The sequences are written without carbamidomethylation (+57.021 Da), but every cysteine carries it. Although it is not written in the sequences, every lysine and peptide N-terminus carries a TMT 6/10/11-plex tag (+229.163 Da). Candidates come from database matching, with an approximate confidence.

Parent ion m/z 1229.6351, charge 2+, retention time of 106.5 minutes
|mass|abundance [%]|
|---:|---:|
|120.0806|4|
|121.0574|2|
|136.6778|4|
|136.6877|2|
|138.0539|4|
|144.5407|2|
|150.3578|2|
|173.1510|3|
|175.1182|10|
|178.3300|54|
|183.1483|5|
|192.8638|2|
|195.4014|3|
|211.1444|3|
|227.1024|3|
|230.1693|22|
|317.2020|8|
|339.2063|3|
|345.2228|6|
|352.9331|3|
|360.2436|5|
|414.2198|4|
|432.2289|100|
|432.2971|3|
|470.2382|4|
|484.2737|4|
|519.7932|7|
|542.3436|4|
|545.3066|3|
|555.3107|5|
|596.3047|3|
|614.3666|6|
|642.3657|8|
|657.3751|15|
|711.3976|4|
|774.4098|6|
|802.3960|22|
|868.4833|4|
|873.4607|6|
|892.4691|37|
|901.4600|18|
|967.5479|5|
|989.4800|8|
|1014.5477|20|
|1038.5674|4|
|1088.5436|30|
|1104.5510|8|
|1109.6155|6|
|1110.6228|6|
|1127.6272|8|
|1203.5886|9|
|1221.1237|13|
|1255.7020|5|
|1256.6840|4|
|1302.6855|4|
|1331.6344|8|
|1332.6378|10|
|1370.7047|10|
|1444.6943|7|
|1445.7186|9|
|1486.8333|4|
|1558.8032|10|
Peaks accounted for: y(1) 175.12, y(3) 345.22, y(5) 545.31, y(10) 989.48, y(11) 1088.54, y(12) 1203.59, y(13) 1331.63, y(14) 1444.69, b(1) 317.20, b(2) 432.23, b(4) 642.37, b(5) 802.40, b(6) 901.46, b(7) 1014.55, b(8) 1127.63, b(9) 1255.70, b(10) 1370.70, b(2)-H2O 414.22, b(8)-H2O 1109.62, a(4) 614.37, p-NH3++ 1221.12, internal PL-CO 183.15, internal PL 211.14, cleaved tag 230.17, b(8)-H2O 13C 1110.62, y(13) 13C 1332.64
Sequence: SDPLCVLLQDVGGGSWAELGR (prob. 0.99)
Chemical formula: C104[13C]4H173N28[15N]O34S | Precursor error: +1.3 ppm | Bonds covered: 13 of 20 | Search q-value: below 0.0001 | Protein match: Copine-1 (CPNE1, Q99829) | Organism: Homo sapiens | Residues whose order the peaks leave open: P3-L4, G12-W16, A17-E18, L19-G20

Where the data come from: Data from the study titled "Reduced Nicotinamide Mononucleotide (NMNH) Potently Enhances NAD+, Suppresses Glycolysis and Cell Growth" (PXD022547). Sample from Homo sapiens. Recorded for this sample: material: cultured cells. The protease used was trypsin. Measured on Orbitrap Fusion Lumos (HCD).